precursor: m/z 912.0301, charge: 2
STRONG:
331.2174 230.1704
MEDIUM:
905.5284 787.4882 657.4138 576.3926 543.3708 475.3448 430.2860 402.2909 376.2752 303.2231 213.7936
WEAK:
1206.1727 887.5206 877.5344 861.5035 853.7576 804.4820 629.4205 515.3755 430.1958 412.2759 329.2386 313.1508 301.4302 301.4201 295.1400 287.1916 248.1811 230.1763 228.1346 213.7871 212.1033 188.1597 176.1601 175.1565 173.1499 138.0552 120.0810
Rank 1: [TMT6plex]-TVINFTMPNTVK[TMT6plex] (confidence 99%)
Molecular formula: C77[13C]8H141N17[15N]2O22S
Error: +1.5 ppm
Intensity explained: 77%
Bond coverage: 10 of 11
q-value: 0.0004
Source protein: Probable ATP-dependent RNA helicase DDX27 (Ddx27, Q921N6)
Location: 500-511
Protein's organism: Mus musculus
Precursor neutral mass: 1822.046 Da
Peak identities: immonium F at 120.0810, internal PN at 212.1033, internal IN at 228.1346, cleaved tag at 230.1704, internal PNT-18 at 295.1400, a(1) at 303.2231, internal PNT at 313.1508, b(1) at 331.2174, y(1) at 376.2752, a(2) at 402.2909, b(2)-18 at 412.2759, b(2) at 430.2860, y(2) at 475.3448, a(3) at 515.3755, b(3) at 543.3708, y(3) at 576.3926, a(4) at 629.4205, b(4) at 657.4138, y(5) at 787.4882, b(5) at 804.4820, a(6) at 877.5344, b(6)-18 at 887.5206, b(6) at 905.5284

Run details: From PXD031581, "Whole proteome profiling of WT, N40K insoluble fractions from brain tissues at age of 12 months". This one is from Mus musculus. Sample conditions: run type: fraction series; material: hippocampus; time: 12 months of age; extract: RIPA-insoluble fraction (8 M urea, 2% SDS); tmt mix: wild type and N40K transgenic; fraction: 34. For digestion, trypsin was used. Acquired on Q Exactive HF with HCD.